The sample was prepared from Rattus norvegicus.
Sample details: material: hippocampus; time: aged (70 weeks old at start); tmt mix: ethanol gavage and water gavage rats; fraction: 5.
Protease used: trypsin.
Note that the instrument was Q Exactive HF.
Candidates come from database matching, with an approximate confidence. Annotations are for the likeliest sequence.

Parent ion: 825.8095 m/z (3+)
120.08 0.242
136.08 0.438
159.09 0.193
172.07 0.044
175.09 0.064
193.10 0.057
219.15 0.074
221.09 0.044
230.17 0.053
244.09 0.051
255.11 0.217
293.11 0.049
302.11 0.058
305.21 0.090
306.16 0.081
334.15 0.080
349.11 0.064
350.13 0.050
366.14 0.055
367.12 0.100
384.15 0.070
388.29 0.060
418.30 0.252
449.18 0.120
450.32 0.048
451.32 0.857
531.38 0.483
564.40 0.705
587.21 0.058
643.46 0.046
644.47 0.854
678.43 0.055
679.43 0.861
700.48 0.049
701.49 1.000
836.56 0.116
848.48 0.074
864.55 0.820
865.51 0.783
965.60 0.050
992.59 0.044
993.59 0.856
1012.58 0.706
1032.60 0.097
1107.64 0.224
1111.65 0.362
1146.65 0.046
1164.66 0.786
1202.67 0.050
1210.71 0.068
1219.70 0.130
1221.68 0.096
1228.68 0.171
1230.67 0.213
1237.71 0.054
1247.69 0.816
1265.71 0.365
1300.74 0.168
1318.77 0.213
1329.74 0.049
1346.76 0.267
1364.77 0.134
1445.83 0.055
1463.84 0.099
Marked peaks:
y1: 451.32
y2: 564.40
y3: 679.43
y4: 865.51
y5: 1012.58
y6: 1111.65
y7: 1210.71
b1: 418.30
b2: 531.38
b3: 644.47
b4: 701.49
b5: 864.55
b6: 993.59
b7: 1107.64
b8: 1164.66
b9: 1265.71
b10: 1364.77
b11: 1463.84
y4-NH3: 848.48
b8-H2O: 1146.65
b9-H2O: 1247.69
b10-H2O: 1346.76
b11-H2O: 1445.83
a5: 836.56
a6: 965.60
a9: 1237.71
NG internal: 172.07
GY-CO internal: 193.10
GY internal: 221.09
EN internal: 244.09
YE internal: 293.11
WD internal: 302.11
FW-CO internal: 306.16
FW internal: 334.15
GYE internal: 350.13
FWD internal: 449.18
immonium F: 120.08
immonium Y: 136.08
immonium W: 159.09
whole tag: 305.21
Putative IDs:
1) [TMTpro]-LLIGYENGTVVFWDLK[TMTpro] (0.99)
Formula: C106[13C]14H185N21[15N]4O30
Bond coverage: 15 of 15
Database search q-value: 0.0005
Taxon: Rattus norvegicus
Measured neutral mass: 2474.407 Da